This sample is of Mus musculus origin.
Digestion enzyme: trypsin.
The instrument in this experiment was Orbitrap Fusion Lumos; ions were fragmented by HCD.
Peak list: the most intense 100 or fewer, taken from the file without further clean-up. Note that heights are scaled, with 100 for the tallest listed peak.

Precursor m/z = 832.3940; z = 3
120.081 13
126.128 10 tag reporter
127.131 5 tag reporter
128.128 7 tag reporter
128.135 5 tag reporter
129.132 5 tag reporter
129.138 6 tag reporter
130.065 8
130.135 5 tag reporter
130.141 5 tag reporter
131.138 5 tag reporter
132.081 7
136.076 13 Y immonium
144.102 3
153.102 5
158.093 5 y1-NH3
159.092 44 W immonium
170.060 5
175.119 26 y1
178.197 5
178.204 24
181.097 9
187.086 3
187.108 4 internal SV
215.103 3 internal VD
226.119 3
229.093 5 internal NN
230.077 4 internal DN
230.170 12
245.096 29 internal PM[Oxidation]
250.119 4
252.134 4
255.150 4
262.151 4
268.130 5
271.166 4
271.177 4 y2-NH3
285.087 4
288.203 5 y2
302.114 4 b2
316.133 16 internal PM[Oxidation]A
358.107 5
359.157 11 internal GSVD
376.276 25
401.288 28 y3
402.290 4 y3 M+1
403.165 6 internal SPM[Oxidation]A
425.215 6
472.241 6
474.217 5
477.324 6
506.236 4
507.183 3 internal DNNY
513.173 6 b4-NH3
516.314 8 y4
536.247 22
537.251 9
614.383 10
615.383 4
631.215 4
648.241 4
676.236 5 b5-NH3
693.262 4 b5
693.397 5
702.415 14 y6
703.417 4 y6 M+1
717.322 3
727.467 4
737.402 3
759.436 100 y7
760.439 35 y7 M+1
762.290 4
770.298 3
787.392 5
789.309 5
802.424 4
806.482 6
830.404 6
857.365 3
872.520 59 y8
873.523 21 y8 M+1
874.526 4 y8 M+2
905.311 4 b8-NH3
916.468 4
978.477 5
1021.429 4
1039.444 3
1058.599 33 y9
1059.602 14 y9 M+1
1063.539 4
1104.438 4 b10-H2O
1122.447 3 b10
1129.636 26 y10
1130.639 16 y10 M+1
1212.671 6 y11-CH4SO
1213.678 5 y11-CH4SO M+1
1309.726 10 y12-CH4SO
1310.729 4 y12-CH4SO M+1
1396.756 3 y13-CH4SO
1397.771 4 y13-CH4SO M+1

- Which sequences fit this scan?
  #1 WDNNYGDGISPM[Oxidation]AWIGSVDILR	0.98

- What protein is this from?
  Protein-glutamine gamma-glutamyltransferase 2 (Tgm2, P21981), residues 241 to 262.

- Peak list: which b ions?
  b2, b5 and b10.